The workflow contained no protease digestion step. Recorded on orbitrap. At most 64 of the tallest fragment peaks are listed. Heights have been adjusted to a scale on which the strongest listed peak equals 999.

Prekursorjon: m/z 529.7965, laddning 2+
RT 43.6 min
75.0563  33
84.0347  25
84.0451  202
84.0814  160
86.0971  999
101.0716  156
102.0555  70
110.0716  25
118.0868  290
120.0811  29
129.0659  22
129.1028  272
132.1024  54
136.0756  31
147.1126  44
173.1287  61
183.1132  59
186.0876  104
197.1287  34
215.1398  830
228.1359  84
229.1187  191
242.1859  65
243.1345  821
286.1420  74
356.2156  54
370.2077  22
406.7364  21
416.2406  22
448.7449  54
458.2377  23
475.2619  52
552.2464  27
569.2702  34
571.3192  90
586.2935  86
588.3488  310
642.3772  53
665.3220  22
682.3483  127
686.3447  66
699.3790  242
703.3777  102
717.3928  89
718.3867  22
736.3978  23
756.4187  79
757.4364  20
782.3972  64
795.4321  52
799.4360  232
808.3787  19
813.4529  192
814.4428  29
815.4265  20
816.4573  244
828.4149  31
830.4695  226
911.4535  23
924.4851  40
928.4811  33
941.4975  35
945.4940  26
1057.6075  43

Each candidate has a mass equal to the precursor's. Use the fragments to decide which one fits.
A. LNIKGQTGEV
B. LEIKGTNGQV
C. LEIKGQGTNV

Result: B, LEIKGTNGQV. Matched fragment ions of the b and y series: 6 for A, 10 for B and 7 for C.

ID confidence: 0.99
Fragment ions:
y1+ +V: 118.0868
y7+: 703.3777
y8+ +I: 816.4573
y9+ +E: 945.4940
b2+ +LE: 243.1345
b3+ +I: 356.2156
b6+ +KGT: 642.3772
b7+ +N: 756.4187
b8+ +G: 813.4529
b9+ +Q: 941.4975
y2-NH3+: 229.1187
y3-NH3+: 286.1420
y7-NH3+: 686.3447
y8-NH3+: 799.4360
y9-NH3+: 928.4811
b7-NH3++: 370.2077
b8-H2O+: 795.4321
b9-NH3+: 924.4851
a2+: 215.1398
int. GQ: 186.0876
int. IK: 242.1859
E-H2O immonium: 84.0451
K-NH3 immonium: 84.0814
L/I immonium: 86.0971
Q immonium: 101.0716
E immonium: 102.0555